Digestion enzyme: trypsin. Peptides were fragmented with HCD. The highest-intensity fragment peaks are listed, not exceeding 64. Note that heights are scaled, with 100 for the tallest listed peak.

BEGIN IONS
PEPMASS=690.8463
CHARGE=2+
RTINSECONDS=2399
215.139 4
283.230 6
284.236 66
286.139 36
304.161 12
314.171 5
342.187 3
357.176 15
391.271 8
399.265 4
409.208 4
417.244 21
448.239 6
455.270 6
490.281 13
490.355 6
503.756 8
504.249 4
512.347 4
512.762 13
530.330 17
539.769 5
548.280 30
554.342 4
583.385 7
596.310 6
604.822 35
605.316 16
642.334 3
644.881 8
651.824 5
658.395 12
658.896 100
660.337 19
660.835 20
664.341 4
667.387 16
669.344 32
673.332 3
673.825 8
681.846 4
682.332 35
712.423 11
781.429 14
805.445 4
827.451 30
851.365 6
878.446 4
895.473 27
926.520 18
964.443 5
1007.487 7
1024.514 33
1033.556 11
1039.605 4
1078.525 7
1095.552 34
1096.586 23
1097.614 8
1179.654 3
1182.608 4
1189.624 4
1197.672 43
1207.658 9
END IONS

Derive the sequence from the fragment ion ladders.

For precursor m/z 690.8463 and charge 2+: neutral mass 1379.678 Da.

Start at 19.018 (water plus a proton) and follow the y series from the C-terminus:
y2 304.161: +285.143 = possibly E + R, or V + W (order not shown)
y3 417.244: +113.083 = L/I
y4 530.330: +113.086 = L/I
y5 667.387: +137.057 = H
y6 781.429: +114.042 = N
y7 895.473: +114.044 = N
y8 1024.514: +129.041 = E
y9 1095.552: +71.038 = A
Intact peptide (MH+) less the final y ion: 285.13 = possibly E + R, or V + W (order not shown)

b ladder as read from the N-terminus, with a proton (1.007) as the base:
b2 286.139: +285.132 = possibly E + R, or V + W (order not shown)
b3 357.176: +71.037 = A
b(n) 851.365: +494.189 = a stretch that the mass alone does not identify
b(n) 964.443: +113.078 = L/I
Mass difference, last b ion to MH+ minus H2O: 398.23 = a stretch that the mass alone does not identify

Result: {285.132}AENNHLL{285.143}, incomplete where a mass is shown. I and L are not distinguished.

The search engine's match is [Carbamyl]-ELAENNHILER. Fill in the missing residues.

Gap 285.132 -> [Carbamyl]-EL (285.132)
Gap 285.143 -> ER (285.144)
The whole peptide comes to 1379.679 Da, against 1379.678 measured.

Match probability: 0.99
Fragment assignments: {"y2": 304.161, "y3": 417.244, "y4": 530.330, "y5": 667.387, "y6": 781.429, "y7": 895.473, "y7^2": 448.239, "y8": 1024.514, "y8^2": 512.762, "y9": 1095.552, "y9^2": 548.280, "y10^2": 604.822, "b2": 286.139, "b3": 357.176, "b7": 851.365, "b8": 964.443, "y7-NH3": 878.446, "y8-NH3": 1007.487, "y8-H2O^2": 503.756, "y8-NH3^2": 504.249, "y9-NH3": 1078.525, "y9-NH3^2": 539.769, "y10-NH3^2": 596.310, "p-H2O^2": 681.846, "p-NH3^2": 682.332, "LAE internal": 314.171}